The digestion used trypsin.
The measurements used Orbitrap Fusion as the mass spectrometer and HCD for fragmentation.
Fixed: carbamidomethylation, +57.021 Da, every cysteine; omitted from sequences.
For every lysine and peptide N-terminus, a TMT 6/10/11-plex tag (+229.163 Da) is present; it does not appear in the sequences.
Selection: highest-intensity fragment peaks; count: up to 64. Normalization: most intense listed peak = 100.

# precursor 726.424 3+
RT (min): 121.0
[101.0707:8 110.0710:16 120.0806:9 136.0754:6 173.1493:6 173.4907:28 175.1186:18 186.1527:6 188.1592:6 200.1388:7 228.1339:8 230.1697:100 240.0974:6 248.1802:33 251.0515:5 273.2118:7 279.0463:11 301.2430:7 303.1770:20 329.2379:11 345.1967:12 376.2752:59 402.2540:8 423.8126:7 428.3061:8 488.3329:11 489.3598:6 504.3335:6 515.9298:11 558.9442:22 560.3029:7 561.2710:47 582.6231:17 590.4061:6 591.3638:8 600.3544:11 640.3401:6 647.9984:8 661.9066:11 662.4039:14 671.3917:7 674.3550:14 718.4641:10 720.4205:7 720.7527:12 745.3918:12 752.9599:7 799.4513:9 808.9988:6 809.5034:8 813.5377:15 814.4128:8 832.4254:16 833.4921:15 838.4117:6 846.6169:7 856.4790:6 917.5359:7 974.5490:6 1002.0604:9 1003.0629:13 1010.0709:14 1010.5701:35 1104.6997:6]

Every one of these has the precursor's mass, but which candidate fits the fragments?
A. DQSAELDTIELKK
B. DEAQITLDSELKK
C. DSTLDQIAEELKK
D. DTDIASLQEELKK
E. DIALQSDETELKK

Select D (DTDIASLQEELKK).

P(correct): 98%
Matched peaks: imm. Q 101.0707; intact tag 230.1697; b1 345.1967; y1 376.2752; y3²⁺ 423.8126; y4²⁺ 488.3329; b3 561.2710; b4 674.3550; parent-H2O³⁺ 720.4205; parent-NH3³⁺ 720.7527; b5 745.3918; y10²⁺ 808.9988; y10²⁺ 13C 809.5034; b6-H2O 814.4128; b6 832.4254; y3 846.6169; y5 1104.6997